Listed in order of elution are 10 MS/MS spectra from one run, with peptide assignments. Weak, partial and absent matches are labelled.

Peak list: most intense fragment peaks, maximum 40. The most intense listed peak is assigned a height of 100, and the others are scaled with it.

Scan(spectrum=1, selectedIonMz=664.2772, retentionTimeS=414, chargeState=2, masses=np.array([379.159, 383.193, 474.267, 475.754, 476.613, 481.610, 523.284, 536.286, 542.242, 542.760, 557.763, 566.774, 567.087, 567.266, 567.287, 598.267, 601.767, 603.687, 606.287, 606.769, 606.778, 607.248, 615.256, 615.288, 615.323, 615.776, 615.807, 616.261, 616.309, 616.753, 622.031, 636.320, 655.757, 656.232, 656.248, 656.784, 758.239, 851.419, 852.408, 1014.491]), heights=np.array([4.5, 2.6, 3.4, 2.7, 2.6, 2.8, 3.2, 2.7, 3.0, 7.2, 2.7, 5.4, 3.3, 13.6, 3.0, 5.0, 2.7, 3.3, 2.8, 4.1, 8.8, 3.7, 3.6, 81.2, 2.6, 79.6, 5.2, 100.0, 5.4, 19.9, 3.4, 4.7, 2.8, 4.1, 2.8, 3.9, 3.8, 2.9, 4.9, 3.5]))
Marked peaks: b5 (636.320), b7 (851.419), b8 (1014.491), y3-H3PO4 (379.159), b9-H3PO4++ (542.242), parent-H3PO4++ (615.288), parent-NH3++ (655.757)
Best candidate: RVEHNQSYS[Phospho]Q
How sure: likely, 65%

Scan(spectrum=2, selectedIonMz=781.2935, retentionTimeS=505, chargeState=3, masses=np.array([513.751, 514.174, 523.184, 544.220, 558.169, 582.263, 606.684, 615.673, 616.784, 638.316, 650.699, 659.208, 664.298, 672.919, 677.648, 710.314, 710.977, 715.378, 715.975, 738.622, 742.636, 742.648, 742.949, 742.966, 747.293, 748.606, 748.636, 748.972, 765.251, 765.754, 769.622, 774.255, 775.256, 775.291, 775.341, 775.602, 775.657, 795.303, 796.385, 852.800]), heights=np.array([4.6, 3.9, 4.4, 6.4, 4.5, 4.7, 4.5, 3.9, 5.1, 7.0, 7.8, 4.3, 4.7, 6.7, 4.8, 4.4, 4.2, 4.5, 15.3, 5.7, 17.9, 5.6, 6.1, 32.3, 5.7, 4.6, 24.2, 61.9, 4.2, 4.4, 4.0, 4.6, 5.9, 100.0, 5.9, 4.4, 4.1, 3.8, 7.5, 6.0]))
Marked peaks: y6 (638.316), y8 (796.385), b9++ (615.673), b10++ (659.208), b14++ (852.800), b8-H3PO4++ (523.184), b9-H2O++ (606.684), b10-NH3++ (650.699), b12-NH3++ (765.251), parent-H3PO4+++ (748.636), parent-H2O+++ (775.291), parent-H3PO4+++ M+1 (748.972), b12-NH3++ M+1 (765.754)
Best candidate: ERS[Phospho]RT[Phospho]GS[Phospho]ESSQTGTSTTSSR
How sure: long shot, 20%
Other possibilities: ERS[Phospho]RTGS[Phospho]ES[Phospho]SQTGTSTTSSR - long shot, 10%; ERS[Phospho]RTGS[Phospho]ESS[Phospho]QTGTSTTSSR - long shot, 10%
The peaks do not settle the modification site.

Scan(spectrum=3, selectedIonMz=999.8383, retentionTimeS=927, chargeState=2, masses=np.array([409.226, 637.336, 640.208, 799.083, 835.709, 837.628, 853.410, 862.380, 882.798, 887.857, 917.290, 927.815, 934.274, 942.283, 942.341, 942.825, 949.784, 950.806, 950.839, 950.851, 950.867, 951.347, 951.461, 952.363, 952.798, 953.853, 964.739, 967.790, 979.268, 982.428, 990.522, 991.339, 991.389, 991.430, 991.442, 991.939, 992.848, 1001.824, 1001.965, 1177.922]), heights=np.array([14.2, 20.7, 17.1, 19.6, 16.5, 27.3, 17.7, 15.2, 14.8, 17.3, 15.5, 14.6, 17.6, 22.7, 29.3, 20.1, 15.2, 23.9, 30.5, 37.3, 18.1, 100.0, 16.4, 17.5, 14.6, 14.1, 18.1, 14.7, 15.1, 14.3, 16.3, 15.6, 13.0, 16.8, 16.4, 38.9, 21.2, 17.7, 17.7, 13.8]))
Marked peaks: no ion series assigned
Best candidate: unidentified

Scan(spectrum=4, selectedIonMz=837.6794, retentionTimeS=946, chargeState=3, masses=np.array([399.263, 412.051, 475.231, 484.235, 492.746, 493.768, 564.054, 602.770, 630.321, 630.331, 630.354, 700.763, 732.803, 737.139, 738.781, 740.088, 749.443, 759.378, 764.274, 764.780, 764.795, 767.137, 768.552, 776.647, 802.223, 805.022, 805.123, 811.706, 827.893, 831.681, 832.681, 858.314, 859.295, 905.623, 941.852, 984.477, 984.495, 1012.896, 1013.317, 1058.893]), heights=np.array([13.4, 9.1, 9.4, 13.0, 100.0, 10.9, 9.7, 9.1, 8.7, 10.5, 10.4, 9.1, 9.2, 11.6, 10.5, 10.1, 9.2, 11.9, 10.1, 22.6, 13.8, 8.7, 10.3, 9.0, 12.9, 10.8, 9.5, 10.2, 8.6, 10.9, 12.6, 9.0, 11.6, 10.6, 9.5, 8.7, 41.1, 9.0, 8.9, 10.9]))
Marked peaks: no ion series assigned
Best candidate: unknown

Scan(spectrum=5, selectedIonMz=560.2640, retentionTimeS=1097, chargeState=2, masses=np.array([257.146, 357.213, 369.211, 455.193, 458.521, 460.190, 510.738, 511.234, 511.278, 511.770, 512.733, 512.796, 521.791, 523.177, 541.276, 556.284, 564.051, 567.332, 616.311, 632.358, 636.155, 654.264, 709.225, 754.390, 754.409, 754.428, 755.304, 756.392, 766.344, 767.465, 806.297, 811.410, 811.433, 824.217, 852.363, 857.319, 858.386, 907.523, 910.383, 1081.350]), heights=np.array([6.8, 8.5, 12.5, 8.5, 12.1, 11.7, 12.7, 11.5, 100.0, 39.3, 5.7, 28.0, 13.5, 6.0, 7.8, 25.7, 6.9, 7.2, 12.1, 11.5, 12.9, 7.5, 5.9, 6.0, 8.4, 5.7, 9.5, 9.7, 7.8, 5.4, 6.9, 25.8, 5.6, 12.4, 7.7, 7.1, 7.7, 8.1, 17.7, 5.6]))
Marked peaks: y5 (654.264), y6 (755.304), y7 (852.363), y8++ (455.193), y5-H3PO4 (556.284), y7-H3PO4 (754.390), y8-H3PO4 (811.410), parent-H3PO4++ (511.278), internal LGPT (369.211)
Best candidate: PLGPTPSQS[Phospho]R
How sure: toss-up, 50%
Other possibilities: PLGPTPS[Phospho]QSR - long shot, 35%
The peaks do not settle the modification site.
Protein's organism: Homo sapiens

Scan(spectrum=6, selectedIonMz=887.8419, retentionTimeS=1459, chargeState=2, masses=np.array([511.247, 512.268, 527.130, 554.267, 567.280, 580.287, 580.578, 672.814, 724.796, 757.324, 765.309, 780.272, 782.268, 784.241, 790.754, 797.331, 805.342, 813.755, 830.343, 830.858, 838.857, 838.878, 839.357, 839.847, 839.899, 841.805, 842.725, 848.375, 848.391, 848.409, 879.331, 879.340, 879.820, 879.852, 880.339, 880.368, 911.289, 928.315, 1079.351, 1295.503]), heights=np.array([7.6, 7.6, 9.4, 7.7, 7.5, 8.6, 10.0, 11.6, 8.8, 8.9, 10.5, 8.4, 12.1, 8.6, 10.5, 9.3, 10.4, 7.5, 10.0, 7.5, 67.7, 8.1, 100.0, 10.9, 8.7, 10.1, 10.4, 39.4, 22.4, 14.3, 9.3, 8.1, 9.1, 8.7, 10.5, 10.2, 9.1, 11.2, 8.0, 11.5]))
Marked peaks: y5 (567.280), y7 (797.331), b5 (511.247), y12-H3PO4 (1295.503), b9-H3PO4 (880.368), parent-H3PO4++ (838.857), parent-NH3++ (879.331), parent-H3PO4++ M+1 (839.357)
Best candidate: GPNIES[Phospho]GNEDDDASFK
How sure: likely, 80%

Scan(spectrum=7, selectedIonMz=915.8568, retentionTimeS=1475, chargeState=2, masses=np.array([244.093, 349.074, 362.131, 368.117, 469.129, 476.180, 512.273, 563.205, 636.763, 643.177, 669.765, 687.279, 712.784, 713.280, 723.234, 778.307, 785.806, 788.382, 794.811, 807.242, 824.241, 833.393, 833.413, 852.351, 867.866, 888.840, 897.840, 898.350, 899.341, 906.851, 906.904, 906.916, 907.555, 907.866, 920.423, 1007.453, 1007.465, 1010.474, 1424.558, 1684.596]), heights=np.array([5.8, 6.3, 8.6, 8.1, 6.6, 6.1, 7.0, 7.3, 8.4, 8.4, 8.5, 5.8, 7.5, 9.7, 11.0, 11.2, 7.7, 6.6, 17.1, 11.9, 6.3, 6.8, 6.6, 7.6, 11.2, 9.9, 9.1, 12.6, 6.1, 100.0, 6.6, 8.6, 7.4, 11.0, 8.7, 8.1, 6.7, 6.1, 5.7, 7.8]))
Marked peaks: y4 (512.273), y7 (833.393), y8 (920.423), y9 (1007.465), y12 (1424.558), y12++ (712.784), b2 (244.093), b6 (824.241), b14 (1684.596), y13-NH3++ (785.806), b4-H2O (476.180), b5-H2O (563.205), parent-H2O++ (906.851), y12++ M+1 (713.280)
Best candidate: ENYSSY[Phospho]SSFSSPHMK
How sure: long shot, 35%
Other possibilities: ENYSS[Phospho]YSSFSSPHMK - long shot, 30%; ENYS[Phospho]SYSSFSSPHMK - long shot, 30%
The peaks do not settle the modification site.
Protein's organism: Homo sapiens

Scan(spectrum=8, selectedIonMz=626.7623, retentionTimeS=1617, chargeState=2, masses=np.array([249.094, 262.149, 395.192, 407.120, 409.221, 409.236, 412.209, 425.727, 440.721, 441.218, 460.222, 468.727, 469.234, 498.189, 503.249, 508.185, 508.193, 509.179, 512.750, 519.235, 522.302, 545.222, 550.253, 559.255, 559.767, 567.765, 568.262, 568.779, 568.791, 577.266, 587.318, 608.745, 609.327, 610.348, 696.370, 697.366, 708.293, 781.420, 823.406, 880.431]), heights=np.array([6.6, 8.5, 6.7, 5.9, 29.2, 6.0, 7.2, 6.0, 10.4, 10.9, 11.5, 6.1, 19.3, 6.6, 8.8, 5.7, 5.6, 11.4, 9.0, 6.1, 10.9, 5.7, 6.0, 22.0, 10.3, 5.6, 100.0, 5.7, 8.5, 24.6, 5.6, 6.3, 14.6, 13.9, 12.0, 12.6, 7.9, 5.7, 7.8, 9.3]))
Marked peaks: y2 (262.149), y3 (409.221), y4 (522.302), y5 (609.327), y6 (696.370), y10-H3PO4++ (468.727)
Best candidate: ESGGS[Phospho]GSSLFSR with an M+2 precursor
How sure: likely, 70%
Other possibilities: ES[Phospho]GGSGSSLFSR with an M+2 precursor - long shot, 10%
The peaks do not settle the modification site.

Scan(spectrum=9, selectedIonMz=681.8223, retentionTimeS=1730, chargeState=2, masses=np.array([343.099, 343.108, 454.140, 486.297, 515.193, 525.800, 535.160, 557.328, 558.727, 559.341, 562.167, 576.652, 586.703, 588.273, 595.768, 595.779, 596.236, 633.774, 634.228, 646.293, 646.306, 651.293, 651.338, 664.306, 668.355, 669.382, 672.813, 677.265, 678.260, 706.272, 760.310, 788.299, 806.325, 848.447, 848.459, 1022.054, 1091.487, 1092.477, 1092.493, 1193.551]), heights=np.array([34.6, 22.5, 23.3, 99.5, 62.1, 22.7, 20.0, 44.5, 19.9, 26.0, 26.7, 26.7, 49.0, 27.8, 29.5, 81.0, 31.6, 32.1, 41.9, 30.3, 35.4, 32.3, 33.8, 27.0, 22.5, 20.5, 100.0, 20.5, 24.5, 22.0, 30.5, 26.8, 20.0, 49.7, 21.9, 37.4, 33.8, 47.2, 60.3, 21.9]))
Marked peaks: y4 (486.297), y5 (557.328), y7 (848.447), y8 (1091.487), y9++ (595.779), y10++ (646.306), b4 (515.193), b5 (678.260), b6 (806.325), y6-NH3 (668.355), b6-H2O (788.299), parent-H2O++ (672.813), internal VY[Phospho] (343.108), internal Y[Phospho]YQ (535.160), internal VY[Phospho]YQ (634.228)
Best candidate: ATVY[Phospho]YQAPLEK
How sure: near certain, 99%
Matched intensity: 48%
Protein's organism: Homo sapiens

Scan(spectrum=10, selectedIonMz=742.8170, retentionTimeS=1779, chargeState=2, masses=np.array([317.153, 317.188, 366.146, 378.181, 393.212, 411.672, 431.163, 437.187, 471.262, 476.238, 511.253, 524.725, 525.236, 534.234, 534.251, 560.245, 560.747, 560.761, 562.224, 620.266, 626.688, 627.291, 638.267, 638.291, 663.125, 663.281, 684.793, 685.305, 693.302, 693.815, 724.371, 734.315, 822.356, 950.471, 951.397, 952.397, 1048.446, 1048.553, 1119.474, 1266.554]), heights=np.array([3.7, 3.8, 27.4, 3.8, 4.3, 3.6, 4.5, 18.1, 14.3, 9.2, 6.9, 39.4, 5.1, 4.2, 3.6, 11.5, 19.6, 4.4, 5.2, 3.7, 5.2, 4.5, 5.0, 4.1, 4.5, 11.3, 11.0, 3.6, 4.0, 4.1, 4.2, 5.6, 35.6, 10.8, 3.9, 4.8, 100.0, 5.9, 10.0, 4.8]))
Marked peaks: y3 (317.188), y5 (471.262), y6 (638.267), y8 (822.356), y8++ (411.672), y9 (951.397), y10 (1048.446), y10++ (524.725), y11 (1119.474), y11++ (560.245), y12 (1266.554), b3 (366.146), b4 (437.187), b5 (534.234), b6 (663.281), y6-H2O (620.266), y8-H3PO4 (724.371), y10-H3PO4 (950.471), y11-H3PO4++ (511.253), parent-H3PO4++ (693.815), parent-NH3++ (734.315)
Best candidate: SMFAPEPSS[Phospho]PGAAR
How sure: near certain, 98%
Matched intensity: 75%
Protein's organism: Homo sapiens

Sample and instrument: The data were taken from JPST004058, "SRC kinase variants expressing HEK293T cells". Sample from Homo sapiens. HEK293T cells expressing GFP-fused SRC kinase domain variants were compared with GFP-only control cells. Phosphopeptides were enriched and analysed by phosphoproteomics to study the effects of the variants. The sample: strain: HEK293T; material: cell lysate; extract: TiO2 phosphopeptide enrichment. The proteins underwent trypsin digestion.